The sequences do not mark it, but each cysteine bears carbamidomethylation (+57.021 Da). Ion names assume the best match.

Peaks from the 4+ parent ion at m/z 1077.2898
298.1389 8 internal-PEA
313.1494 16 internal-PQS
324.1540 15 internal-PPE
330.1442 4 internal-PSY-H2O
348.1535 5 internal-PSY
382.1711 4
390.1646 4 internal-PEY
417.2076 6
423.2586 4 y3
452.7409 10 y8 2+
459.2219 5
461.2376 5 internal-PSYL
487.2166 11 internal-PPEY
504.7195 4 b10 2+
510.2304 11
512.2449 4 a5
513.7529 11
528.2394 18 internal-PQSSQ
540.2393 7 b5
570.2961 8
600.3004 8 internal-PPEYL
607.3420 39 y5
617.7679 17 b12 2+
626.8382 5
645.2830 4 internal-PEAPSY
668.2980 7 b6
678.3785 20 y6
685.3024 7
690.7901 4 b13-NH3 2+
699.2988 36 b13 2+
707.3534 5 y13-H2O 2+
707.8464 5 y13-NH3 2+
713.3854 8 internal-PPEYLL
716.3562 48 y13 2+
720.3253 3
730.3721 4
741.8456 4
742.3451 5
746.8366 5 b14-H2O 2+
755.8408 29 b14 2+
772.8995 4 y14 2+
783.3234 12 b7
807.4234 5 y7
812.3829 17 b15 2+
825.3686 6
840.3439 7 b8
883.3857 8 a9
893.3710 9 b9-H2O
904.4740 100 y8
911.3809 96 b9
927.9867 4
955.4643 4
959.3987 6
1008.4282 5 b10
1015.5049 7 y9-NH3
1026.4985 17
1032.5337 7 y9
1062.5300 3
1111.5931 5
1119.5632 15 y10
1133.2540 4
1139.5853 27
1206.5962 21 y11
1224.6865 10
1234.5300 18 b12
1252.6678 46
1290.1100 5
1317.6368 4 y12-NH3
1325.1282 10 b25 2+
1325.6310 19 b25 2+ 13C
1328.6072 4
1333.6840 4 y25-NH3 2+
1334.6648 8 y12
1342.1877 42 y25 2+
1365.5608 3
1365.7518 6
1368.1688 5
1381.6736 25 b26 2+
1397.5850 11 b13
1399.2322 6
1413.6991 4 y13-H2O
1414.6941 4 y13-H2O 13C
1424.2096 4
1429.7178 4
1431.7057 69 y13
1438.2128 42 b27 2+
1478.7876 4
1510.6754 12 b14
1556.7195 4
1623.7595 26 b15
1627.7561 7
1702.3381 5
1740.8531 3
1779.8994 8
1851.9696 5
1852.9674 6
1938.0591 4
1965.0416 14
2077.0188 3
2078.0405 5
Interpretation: TETAHQDGAPPEYLLPGSSERPLMALLPQSSQPEAPSYLK - firm
Mods: none
Chemical formula: C190H297N49O63S
Calculated monoisotopic mass: 4305.1264 Da
Precursor mass error: +0.9 ppm
Intensity explained: 75%
Protein match: Clustered mitochondria protein homolog (si:ch211-166a6.5, A0A671VX12)
Position in protein: 175-214
Protein's organism: Sparus aurata
Observed mass: 4305.130 Da

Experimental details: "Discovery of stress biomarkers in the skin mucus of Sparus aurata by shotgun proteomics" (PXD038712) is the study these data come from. The sample was obtained from Sparus aurata. The sample was digested using trypsin. Instrument: Q Exactive.